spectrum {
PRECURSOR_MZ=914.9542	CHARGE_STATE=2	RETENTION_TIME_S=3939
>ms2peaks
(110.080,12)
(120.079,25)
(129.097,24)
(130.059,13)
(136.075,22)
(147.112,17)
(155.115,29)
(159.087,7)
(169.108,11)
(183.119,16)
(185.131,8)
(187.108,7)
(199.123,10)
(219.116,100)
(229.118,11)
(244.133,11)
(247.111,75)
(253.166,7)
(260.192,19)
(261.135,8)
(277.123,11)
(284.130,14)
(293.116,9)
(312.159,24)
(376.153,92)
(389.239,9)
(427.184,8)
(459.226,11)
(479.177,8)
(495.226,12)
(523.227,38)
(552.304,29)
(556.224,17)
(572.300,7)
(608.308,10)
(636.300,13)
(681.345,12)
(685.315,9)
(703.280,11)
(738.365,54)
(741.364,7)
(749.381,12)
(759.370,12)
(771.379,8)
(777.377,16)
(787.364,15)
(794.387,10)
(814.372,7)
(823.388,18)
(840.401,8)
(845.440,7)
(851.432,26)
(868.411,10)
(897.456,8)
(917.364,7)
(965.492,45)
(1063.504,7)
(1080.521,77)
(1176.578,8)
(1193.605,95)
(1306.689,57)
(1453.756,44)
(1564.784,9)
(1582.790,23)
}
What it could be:
* M[Oxidation]VEFLLDNLGEYEIK (99%)
Modified residues: oxidation on M1 | Precursor mass error: -1.4 ppm | Explained intensity: 68% | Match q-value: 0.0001 | Neutral mass: 1827.894 Da
Matched peaks: 120.079 = imm(F), 136.075 = imm(Y), 147.112 = y1, 219.116 = a2, 229.118 = int(VE), 247.111 = b2, 260.192 = y2, 376.153 = b3, 389.239 = y3, 459.226 = b4-64, 479.177 = int(GEYE), 495.226 = a4, 523.227 = b4, 552.304 = y4, 608.308 = a5, 636.300 = b5, 681.345 = y5, 738.365 = y6, 749.381 = b6, 965.492 = y8, 1063.504 = y9-17, 1080.521 = y9, 1176.578 = y10-17, 1193.605 = y10, 1306.689 = y11, 1453.756 = y12, 1564.784 = y13-18, 1582.790 = y13

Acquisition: The protease used was trypsin.